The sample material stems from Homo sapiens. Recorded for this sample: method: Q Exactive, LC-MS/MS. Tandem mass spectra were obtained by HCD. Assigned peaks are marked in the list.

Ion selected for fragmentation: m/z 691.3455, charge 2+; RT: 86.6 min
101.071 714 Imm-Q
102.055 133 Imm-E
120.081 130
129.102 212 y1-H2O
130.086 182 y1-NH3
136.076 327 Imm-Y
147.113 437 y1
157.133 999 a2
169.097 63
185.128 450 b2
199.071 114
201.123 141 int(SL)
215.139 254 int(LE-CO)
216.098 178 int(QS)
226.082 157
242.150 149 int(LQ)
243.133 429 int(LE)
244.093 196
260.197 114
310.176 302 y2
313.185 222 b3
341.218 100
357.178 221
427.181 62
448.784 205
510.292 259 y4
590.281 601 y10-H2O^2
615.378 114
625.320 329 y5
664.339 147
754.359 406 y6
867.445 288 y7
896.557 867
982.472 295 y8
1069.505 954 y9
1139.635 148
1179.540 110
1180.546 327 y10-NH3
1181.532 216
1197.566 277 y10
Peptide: ALQSDLEDSLYK
ID confidence: almost certain
Modified residues: none; Calculated mass: 1380.6773 Da; Cleavages seen: 9 of 11; Source protein: SRC kinase signaling inhibitor 1 (SRCIN1, Q9C0H9); Position in protein: 442-453; Stretches of unproven order: A1-L2, S9-L10